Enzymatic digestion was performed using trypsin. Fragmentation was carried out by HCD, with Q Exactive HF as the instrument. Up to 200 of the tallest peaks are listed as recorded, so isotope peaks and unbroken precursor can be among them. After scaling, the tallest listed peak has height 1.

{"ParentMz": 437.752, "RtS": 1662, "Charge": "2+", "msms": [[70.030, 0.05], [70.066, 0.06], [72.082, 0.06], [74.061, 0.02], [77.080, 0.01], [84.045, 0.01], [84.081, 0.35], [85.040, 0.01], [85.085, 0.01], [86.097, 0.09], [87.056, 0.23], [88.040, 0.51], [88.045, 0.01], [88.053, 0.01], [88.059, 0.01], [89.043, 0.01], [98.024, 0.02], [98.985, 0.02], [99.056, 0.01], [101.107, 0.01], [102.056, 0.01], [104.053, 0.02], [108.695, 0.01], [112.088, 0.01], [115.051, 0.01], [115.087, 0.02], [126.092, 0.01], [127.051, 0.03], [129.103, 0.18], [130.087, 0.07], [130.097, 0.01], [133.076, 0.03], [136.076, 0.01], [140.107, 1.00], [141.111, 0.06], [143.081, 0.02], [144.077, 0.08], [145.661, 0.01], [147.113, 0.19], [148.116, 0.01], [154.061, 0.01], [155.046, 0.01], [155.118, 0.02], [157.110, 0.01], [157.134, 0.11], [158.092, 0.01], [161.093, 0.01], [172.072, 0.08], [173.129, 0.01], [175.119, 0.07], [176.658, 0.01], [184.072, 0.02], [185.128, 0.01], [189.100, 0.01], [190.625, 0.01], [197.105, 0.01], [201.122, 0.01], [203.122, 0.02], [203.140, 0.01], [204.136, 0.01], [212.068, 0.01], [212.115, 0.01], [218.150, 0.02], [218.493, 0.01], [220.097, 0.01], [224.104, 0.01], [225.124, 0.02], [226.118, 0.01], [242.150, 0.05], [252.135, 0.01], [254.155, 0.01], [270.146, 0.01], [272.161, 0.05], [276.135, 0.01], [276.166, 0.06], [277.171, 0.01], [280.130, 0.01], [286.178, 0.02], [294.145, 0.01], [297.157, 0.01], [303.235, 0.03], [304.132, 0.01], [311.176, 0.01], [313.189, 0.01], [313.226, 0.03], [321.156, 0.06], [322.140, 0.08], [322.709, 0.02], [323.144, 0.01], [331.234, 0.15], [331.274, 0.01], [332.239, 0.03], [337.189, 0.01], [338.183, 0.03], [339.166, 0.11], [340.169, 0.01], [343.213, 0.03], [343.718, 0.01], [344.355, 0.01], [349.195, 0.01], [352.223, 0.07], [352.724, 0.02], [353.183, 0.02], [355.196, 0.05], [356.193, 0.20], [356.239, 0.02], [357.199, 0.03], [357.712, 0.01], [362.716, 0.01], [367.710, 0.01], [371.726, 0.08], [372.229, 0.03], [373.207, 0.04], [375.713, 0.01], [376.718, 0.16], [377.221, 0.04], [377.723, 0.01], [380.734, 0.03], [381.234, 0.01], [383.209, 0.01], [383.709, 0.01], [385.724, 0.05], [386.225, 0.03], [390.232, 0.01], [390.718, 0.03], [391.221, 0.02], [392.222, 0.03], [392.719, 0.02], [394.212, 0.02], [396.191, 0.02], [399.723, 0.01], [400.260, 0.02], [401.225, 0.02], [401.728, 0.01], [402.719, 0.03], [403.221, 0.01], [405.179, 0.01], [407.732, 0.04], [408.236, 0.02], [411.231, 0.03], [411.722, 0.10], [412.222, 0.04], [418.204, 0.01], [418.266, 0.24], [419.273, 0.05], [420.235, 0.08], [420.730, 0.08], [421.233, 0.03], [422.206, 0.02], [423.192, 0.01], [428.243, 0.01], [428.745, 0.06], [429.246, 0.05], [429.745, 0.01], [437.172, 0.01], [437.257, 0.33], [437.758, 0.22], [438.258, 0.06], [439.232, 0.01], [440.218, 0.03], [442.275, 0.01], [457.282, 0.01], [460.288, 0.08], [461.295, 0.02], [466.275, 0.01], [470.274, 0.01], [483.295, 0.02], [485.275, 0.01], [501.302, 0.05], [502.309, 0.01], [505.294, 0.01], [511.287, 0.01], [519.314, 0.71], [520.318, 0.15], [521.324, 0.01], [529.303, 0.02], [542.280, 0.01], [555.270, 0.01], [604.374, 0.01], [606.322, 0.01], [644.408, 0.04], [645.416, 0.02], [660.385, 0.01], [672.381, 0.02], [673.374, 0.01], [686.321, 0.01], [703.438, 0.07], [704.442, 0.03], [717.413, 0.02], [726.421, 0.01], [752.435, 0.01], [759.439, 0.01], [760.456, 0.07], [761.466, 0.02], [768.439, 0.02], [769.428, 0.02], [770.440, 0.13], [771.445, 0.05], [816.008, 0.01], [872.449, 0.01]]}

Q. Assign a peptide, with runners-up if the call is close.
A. NGK(prop)TSK(prop)K - probable

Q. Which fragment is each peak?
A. y1 +K 147.113, y2 +K(prop) 331.234, y3 +S 418.266, y4 +T 519.314, y5 +K(prop) 703.438, y5++ 352.223, y6 +G 760.456, y6++ 380.734, b2 +NG 172.072, b3 +K(prop) 356.193, y1-H2O 129.103, y1-NH3 130.087, y2-H2O 313.226, y3-H2O 400.260, y4-H2O 501.302, y5-H2O++ 343.213, y6-H2O++ 371.726, b2-H2O 154.061, b2-NH3 155.046, b3-H2O 338.183, b3-NH3 339.166, b4-NH3 440.218, a1 87.056, a2 144.077, precursor-H2O++ 428.745, internal K(prop)TS-H2O 355.196, internal K(prop)TS 373.207, T immonium 74.061, K-NH3 immonium 84.081, K immonium 101.107, K-NH3 immonium M+1 85.085, y1 M+1 148.116, y2 M+1 332.239, b3-NH3 M+1 340.169, y5-H2O++ M+1 343.718, y5++ M+1 352.724, b3 M+1 357.199, y6-H2O++ M+1 372.229, y6++ M+1 381.234, y3 M+1 419.273, precursor-H2O++ M+1 429.246, precursor-H2O++ M+2 429.745, y4-H2O M+1 502.309, y4 M+1 520.318, y4 M+2 521.324, y5 M+1 704.442, y6 M+1 761.466